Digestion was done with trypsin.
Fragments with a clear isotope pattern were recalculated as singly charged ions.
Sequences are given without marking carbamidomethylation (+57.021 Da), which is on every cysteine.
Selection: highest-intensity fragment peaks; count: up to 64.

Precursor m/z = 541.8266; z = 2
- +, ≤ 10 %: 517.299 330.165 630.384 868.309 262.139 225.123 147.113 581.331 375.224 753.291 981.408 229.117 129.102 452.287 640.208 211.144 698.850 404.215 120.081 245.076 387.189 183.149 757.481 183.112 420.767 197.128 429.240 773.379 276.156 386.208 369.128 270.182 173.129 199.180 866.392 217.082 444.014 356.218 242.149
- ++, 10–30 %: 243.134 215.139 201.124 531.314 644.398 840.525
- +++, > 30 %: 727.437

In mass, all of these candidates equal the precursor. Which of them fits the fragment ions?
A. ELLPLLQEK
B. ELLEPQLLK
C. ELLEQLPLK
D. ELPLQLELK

ELLPLLQEK, labeled A. For the b and y ions, the match counts are 10 for A, 6 for B, 6 for C and 6 for D.

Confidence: 99%
Identified fragments: 129.10 [y1-H2O], 147.11 [y1], 183.15 [internal-LP-CO], 211.14 [internal-LP], 215.14 [a2], 225.12 [b2-H2O], 242.15 [internal-LQ], 243.13 [b2], 276.16 [y2], 356.22 [b3], 386.21 [y3-H2O], 387.19 [y3-NH3], 404.22 [y3], 420.77 [y7 2+], 452.29 [internal-PLLQ], 517.30 [y4], 581.33 [internal-PLLQE], 630.38 [y5], 727.44 [y6], 840.53 [y7]